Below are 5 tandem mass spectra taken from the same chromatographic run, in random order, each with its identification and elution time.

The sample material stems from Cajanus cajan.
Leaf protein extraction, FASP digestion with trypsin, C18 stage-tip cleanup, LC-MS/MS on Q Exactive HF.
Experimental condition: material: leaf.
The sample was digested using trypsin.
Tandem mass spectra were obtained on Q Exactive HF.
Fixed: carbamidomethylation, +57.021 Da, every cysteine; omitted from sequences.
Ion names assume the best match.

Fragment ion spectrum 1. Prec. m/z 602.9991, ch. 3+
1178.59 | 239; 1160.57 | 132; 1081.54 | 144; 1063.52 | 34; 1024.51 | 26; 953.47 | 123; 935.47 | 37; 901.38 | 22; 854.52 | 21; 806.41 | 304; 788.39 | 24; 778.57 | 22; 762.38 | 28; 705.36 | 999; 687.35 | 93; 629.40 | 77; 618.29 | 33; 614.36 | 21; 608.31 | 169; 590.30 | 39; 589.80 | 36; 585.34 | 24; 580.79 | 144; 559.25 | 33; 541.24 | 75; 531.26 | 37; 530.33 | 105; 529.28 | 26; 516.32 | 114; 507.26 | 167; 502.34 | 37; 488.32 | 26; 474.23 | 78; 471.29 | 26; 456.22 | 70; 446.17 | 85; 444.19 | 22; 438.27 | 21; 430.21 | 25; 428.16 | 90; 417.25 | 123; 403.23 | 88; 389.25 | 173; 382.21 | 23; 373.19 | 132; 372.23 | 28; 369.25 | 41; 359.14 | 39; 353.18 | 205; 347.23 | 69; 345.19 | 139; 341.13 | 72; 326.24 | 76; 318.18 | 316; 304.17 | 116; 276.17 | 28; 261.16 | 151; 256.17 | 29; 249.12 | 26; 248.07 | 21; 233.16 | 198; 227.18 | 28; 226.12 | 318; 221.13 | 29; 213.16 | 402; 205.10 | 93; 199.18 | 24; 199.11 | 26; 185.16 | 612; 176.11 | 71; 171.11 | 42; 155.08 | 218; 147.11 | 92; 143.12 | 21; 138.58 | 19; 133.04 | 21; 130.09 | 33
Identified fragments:
147.11,y1+ +K
347.23,y3+ +SL
507.26,y4+ +C
608.31,y5+ +T
705.36,y6+ +P
353.18,y6++
806.41,y7+ +T
953.47,y8+ +F
1024.51,y9+ +A
1081.54,y10+ +G
1178.59,y11+ +P
589.80,y11++
213.16,b2+ +VI
326.24,b3+ +I
530.33,b5+ +FG
629.40,b6+ +V
854.52,b9+ +PGA
130.09,y1-NH3+
590.30,y5-H2O+
687.35,y6-H2O+
788.39,y7-H2O+
935.47,y8-H2O+
1063.52,y10-H2O+
1160.57,y11-H2O+
580.79,y11-H2O++
185.16,a2+
502.34,a5+
155.08,int. PG
171.11,int. TP-CO
199.11,int. TP
199.18,int. II-CO
205.10,int. FG
221.13,int. FT-CO
226.12,int. PGA
227.18,int. II
233.16,int. IF-CO
248.07,int. CS
249.12,int. FT
261.16,int. IF
304.17,int. FGV
318.18,int. IFG
341.13,int. PTC-H2O
359.14,int. PTC
373.19,int. PGAF
417.25,int. IFGV
446.17,int. PTCS
474.23,int. PGAFT
559.25,int. PTCSL
133.04,C(cam) immonium
Ranked matches:
  VIIFGVPGAFTPTCSLK	confident
Eluted at 102.4 min

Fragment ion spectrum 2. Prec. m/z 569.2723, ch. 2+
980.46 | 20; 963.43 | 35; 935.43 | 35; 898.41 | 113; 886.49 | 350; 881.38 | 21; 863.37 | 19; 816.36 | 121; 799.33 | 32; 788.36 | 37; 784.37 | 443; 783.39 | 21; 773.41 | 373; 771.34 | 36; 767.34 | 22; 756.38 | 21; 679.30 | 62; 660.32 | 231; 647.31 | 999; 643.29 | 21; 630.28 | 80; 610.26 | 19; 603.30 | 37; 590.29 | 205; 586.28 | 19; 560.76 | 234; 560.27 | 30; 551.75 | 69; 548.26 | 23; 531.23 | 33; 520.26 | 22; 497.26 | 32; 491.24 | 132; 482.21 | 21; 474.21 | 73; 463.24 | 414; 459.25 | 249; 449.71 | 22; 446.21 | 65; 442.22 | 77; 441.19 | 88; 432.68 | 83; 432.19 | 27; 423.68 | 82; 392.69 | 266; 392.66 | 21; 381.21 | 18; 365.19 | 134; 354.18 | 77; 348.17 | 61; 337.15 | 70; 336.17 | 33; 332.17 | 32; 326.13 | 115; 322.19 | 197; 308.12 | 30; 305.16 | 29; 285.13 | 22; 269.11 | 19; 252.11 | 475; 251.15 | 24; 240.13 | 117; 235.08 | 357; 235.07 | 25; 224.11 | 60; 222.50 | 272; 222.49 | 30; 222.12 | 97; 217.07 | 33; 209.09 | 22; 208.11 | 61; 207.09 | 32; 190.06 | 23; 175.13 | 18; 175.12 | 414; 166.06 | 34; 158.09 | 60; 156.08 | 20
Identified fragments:
175.12,y1+ +R
322.19,y2+ +F
459.25,y3+ +H
590.29,y4+ +M
647.31,y5+ +G
784.37,y6+ +H
392.69,y6++
898.41,y7+ +N
449.71,y7++
240.13,b2+ +[-17.0265]-QK
354.18,b3+ +N
491.24,b4+ +H
548.26,b5+ +G
679.30,b6+ +M
816.36,b7+ +H
963.43,b8+ +F
482.21,b8++
158.09,y1-NH3+
305.16,y2-NH3+
442.22,y3-NH3+
630.28,y5-NH3+
767.34,y6-NH3+
881.38,y7-NH3+
441.19,y7-NH3++
222.12,b2-H2O+
336.17,b3-H2O+
337.15,b3-NH3+
474.21,b4-NH3+
531.23,b5-NH3+
799.33,b7-NH3+
463.24,a4+
520.26,a5+
788.36,a7+
935.43,a8+
560.27,p-H2O++
560.76,p-NH3++
269.11,int. MH
285.13,int. HF
326.13,int. HGM
Ranked matches:
  [-17.0265]-QKNHGMHFR	confident
Likely also present: NHLIYGQHR, 2+, precursor 569.30. Ions: b2+ 252.11, b3+ 365.19, y4+ 497.26, y5+ 660.32, y6+ 773.41, y7+ 886.49
Eluted at 22.2 min

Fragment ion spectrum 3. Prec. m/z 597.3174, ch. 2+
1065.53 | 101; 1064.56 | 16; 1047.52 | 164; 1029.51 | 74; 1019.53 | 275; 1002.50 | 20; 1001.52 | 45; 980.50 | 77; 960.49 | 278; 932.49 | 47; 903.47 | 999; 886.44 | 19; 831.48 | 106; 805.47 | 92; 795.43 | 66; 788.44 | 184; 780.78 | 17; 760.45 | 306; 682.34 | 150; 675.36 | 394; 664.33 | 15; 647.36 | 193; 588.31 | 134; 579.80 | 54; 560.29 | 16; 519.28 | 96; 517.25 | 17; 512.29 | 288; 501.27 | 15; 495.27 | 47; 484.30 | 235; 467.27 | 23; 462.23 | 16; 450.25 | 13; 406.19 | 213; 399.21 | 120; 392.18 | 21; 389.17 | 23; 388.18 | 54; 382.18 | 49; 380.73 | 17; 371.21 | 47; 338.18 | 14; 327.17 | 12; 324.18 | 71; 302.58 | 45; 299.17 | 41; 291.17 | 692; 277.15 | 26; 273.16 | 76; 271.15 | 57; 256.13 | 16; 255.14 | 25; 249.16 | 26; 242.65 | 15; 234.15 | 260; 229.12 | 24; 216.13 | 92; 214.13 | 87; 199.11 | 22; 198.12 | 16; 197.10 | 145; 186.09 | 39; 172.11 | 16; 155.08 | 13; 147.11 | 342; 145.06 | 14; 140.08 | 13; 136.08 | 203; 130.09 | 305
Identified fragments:
147.11,y1+ +K
234.15,y2+ +S
291.17,y3+ +G
406.19,y4+ +D
519.28,y5+ +L
682.34,y6+ +Y
795.43,y7+ +I
980.50,y9+ +GQ
214.13,b2+ +GR
271.15,b3+ +G
399.21,b4+ +Q
512.29,b5+ +I
675.36,b6+ +Y
338.18,b6++
788.44,b7+ +L
903.47,b8+ +D
960.49,b9+ +G
1047.52,b10+ +S
130.09,y1-NH3+
216.13,y2-H2O+
273.16,y3-H2O+
388.18,y4-H2O+
389.17,y4-NH3+
501.27,y5-H2O+
664.33,y6-H2O+
560.29,y10-NH3++
197.10,b2-NH3+
382.18,b4-NH3+
495.27,b5-NH3+
886.44,b8-NH3+
1029.51,b10-H2O+
371.21,a4+
484.30,a5+
647.36,a6+
760.45,a7+
932.49,a9+
1019.53,a10+
588.31,p-H2O++
145.06,int. GS
186.09,int. GQ
229.12,int. LD
249.16,int. IY-CO
277.15,int. IY
299.17,int. GQI
392.18,int. YLD
462.23,int. GQIY
136.08,Y immonium
Ranked matches:
  GRGQIYLDGSK	confident
Eluted at 32.6 min

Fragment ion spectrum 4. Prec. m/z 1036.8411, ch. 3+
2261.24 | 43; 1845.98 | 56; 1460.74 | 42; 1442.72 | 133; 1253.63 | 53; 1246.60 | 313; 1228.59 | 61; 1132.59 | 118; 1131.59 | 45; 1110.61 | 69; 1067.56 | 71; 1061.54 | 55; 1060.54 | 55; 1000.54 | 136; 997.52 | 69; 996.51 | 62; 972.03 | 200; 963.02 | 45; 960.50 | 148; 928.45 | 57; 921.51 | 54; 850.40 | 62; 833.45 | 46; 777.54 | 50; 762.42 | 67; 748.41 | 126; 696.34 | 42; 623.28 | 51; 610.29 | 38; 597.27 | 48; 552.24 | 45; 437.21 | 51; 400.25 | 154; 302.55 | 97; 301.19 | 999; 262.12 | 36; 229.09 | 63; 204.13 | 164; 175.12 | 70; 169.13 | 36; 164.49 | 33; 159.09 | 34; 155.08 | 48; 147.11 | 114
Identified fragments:
147.11,y1+ +K
204.13,y2+ +G
301.19,y3+ +P
400.25,y4+ +V
762.42,y7+ +TNF
833.45,y8+ +A
996.51,y9+ +Y
1067.56,y10+ +A
1253.63,y11+ +W
155.08,b2+ +GP
1060.54,b10+
1131.59,b11+ +A
1246.60,b12+ +D
1442.72,b14+ +PV
928.45,b18++
1228.59,b12-H2O+
229.09,int. NN
262.12,int. NF
437.21,int. LADH
610.29,int. PVNNNA
159.09,W immonium
997.52,y9+ M+1
1061.54,b10+ M+1
Ranked matches:
  GPLENLADHLADPVNNNAWAYATNFVPGK	confident
Eluted at 110.0 min

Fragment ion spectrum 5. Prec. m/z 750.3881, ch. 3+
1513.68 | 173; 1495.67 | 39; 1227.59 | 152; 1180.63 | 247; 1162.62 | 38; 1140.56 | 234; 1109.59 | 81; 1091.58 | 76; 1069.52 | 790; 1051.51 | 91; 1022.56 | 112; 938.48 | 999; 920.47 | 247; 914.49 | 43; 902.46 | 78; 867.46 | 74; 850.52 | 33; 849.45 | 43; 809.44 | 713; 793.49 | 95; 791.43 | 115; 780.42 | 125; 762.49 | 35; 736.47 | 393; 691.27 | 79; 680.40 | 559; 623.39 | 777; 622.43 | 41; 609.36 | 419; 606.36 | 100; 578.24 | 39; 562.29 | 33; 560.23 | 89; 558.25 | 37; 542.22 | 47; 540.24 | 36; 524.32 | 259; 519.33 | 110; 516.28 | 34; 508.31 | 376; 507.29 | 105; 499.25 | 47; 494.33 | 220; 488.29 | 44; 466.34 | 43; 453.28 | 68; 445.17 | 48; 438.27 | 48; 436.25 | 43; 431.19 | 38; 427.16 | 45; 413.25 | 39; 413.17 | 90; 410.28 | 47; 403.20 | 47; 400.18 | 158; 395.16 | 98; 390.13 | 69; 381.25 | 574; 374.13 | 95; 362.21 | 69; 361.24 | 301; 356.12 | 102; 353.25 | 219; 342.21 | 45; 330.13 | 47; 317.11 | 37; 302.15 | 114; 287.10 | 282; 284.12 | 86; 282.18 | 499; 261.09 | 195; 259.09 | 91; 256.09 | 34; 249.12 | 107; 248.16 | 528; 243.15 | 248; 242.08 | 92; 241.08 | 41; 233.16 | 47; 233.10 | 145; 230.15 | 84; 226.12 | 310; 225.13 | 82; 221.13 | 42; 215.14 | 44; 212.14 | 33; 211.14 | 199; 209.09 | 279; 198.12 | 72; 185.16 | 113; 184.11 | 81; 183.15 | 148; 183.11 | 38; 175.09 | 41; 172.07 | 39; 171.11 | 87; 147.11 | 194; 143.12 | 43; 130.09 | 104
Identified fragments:
147.11,y1+ +K
248.16,y2+ +T
361.24,y3+ +L
508.31,y4+ +F
609.36,y5+ +T
680.40,y6+ +A
809.44,y7+ +E
938.48,y8+ +E
1069.52,y9+ +M
1140.56,y10+ +A
1227.59,y11+ +S
1513.68,y15+
243.15,b2+ +NK
453.28,b4+ +PL
524.32,b5+ +A
623.39,b6+ +V
736.47,b7+ +I
793.49,b8+ +G
850.52,b9+ +G
1022.56,b11+ +GD
1109.59,b12+ +S
1180.63,b13+ +A
130.09,y1-NH3+
230.15,y2-H2O+
791.43,y7-H2O+
920.47,y8-H2O+
1051.51,y9-H2O+
1495.67,y15-H2O+
225.13,b2-H2O+
226.12,b2-NH3+
436.25,b4-NH3+
507.29,b5-NH3+
606.36,b6-NH3+
1091.58,b12-H2O+
1162.62,b13-H2O+
143.12,int. AV-CO
171.11,int. AV
172.07,int. GGG
183.15,int. PL-CO
211.14,int. PL
215.14,int. LT
221.13,int. TF-CO
233.10,int. ME-CO
241.08,int. EE-H2O
249.12,int. TF
259.09,int. EE
261.09,int. ME
282.18,int. PLA
287.10,int. GGGD
317.11,int. GGDS
330.13,int. EEA
362.21,int. TFL
381.25,int. PLAV
390.13,int. MEE
410.28,int. KPLA
494.33,int. PLAVI
Ranked matches:
  NKPLAVIGGGDSAMEEATFLTK	confident
Eluted at 82.7 min